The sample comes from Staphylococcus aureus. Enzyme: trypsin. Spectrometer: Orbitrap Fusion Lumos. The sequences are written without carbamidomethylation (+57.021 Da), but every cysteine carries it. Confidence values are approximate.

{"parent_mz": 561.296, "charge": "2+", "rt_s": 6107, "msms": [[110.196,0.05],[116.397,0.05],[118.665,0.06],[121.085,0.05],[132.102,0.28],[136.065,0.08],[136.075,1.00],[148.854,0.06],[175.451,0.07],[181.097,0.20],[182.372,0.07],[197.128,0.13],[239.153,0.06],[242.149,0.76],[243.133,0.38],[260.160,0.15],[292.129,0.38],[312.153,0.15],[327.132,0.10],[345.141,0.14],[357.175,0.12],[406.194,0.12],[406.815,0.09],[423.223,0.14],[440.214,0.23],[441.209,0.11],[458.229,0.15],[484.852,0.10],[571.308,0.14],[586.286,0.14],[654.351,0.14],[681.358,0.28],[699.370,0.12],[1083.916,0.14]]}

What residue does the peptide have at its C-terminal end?
L/I, that is, leucine or isoleucine.

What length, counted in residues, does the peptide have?
It has 10 residues.

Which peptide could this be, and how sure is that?
GALQDTIYQL
Assignment confidence: 99%

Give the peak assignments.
{"Imm-Y": 136.08, "b3": 242.15, "y2-NH3": 243.13, "int. YQ": 292.13, "b7-H2O": 681.36, "y1": 132.10, "y2": 260.16, "int. QDT": 345.14, "b6": 586.29, "y3": 423.22, "b7": 699.37, "int. LQD": 357.18, "y3-NH3": 406.19, "int. QDT-H2O": 327.13}

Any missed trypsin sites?
No site was missed.

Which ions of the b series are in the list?
b3, b6 and b7.

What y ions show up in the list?
y1, y2 and y3.